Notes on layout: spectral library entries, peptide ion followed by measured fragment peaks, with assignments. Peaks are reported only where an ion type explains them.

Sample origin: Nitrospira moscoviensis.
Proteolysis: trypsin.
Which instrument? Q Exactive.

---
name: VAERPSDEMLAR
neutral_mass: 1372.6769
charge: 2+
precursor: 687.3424
mz: [104.0528, 112.0868, 143.1173, 157.1075, 158.0917, 171.1119, 173.0920, 175.1181, 201.0861, 229.1285, 246.1552, 300.1553, 342.2113, 428.2587, 439.2305, 442.7083, 456.2565, 459.7199, 490.2788, 529.2554, 537.7690, 602.2924, 619.3199, 678.3372, 678.8328, 734.3478, 755.3638, 821.3738, 856.4096, 884.4050, 900.4142, 918.4299, 987.4488, 1015.4436, 1057.5077, 1100.5305, 1128.5275, 1171.5724, 1186.5414, 1199.5636, 1257.5695]
rel: [14, 16, 21, 8, 17, 32, 5, 88, 13, 18, 8, 8, 8, 8, 6, 9, 29, 12, 25, 15, 38, 4, 57, 10, 14, 5, 62, 6, 4, 29, 6, 100, 4, 31, 9, 11, 16, 16, 7, 14, 5]
assignment: ["immonium M", "immonium R-NH3", "a2", "y1-H2O", "y1-NH3", "b2", "internal AE-CO", "y1", "internal AE", "y2-NH3", "y2", "b3", "y3-NH3", "a4", "b4-NH3", "b8 2+", "b4", "y8 2+", "y4", "y9-NH3 2+", "y9 2+", "y10 2+", "y5", "parent-H2O 2+", "parent-NH3 2+", "y6", "b7", "y7", "a8", "b8", "y8-H2O", "y8", "a9", "b9", "y9-NH3", "a10", "b10", "a11", "y10-NH3", "b11", "y11-NH3"]
Estimated confidence: 0.99

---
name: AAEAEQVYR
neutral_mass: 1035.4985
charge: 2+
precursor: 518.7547
mz: [72.0811, 84.0447, 101.0710, 102.0549, 112.0866, 115.0863, 129.1121, 136.0747, 143.0809, 157.1077, 173.0914, 175.1182, 183.0754, 201.0854, 258.1079, 272.1227, 321.1539, 329.1437, 338.1805, 437.2480, 548.2781, 565.3065, 694.3486, 765.3852, 876.4221, 894.4234]
rel: [12, 11, 8, 51, 46, 100, 12, 8, 89, 21, 20, 41, 14, 26, 7, 23, 7, 9, 31, 19, 6, 30, 30, 51, 9, 29]
assignment: ["immonium V", "immonium E-H2O", "immonium Q", "immonium E", "immonium R-NH3", "a2", "immonium R", "immonium Y", "b2", "y1-H2O", "internal AE-CO", "y1", "internal AE-H2O", "internal AE", "internal EQ", "b3", "y2-NH3", "internal AEQ", "y2", "y3", "y4-NH3", "y4", "y5", "y6", "y7-H2O", "y7"]
Estimated confidence: 0.99

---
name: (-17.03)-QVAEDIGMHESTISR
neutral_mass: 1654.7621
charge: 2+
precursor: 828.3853
mz: [175.1185, 201.0859, 262.1499, 316.1126, 415.2116, 509.2441, 526.2133, 563.3138, 565.7849, 692.3577, 696.3242, 960.4487, 1017.4725]
rel: [28, 41, 17, 61, 37, 20, 30, 52, 44, 43, 28, 23, 100]
assignment: ["y1", "internal AE", "y2", "internal AED", "y7 2+", "y9 2+", "b5", "y5", "y10 2+", "y6", "b7", "y8", "y9"]
Estimated confidence: 0.99

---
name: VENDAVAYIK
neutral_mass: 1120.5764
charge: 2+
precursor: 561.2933
mz: [84.0446, 84.0809, 86.0966, 87.0554, 88.0394, 102.0548, 129.1016, 130.0857, 136.0748, 147.1118, 171.1116, 187.0703, 201.1223, 226.0807, 229.1165, 230.0755, 235.1074, 242.1484, 242.1844, 244.0901, 260.1957, 286.1394, 301.1122, 334.1726, 357.1736, 400.1791, 423.2590, 494.2946, 593.3663, 664.3946, 779.4195, 893.4689, 1005.4854]
rel: [9, 15, 28, 6, 3, 24, 21, 9, 22, 29, 4, 4, 100, 7, 38, 9, 5, 3, 4, 4, 14, 5, 21, 5, 7, 7, 21, 34, 13, 11, 7, 19, 3]
assignment: ["immonium E-H2O", "immonium K-NH3", "immonium L/I", "immonium N", "immonium D", "immonium E", "y1-H2O", "y1-NH3", "immonium Y", "y1", "internal AV", "internal DA", "a2", "internal EN-H2O", "b2", "internal ND", "internal AY", "internal AVA", "y2-H2O", "internal EN", "y2", "internal DAV", "internal NDA", "internal VAY", "internal DAVA", "internal NDAV", "y3", "y4", "y5", "y6", "y7", "y8", "y9-NH3"]
Estimated confidence: 0.99